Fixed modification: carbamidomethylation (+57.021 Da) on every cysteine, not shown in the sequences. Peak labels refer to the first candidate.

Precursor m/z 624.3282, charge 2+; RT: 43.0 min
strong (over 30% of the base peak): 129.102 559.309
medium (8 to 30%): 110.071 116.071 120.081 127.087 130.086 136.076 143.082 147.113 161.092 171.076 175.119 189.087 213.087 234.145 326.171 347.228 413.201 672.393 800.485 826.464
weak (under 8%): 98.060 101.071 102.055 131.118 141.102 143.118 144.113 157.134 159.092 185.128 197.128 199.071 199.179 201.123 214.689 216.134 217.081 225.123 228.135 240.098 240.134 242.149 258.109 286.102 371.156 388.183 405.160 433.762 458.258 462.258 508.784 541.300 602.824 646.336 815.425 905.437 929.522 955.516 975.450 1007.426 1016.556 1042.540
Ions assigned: -
Ranked matches: no peptide assigned

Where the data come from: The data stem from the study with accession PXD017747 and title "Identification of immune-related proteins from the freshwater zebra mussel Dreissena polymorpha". The analysed material came from Dreissena polymorpha. Proteins were proteolysed with trypsin. The instrument used was Q Exactive HF.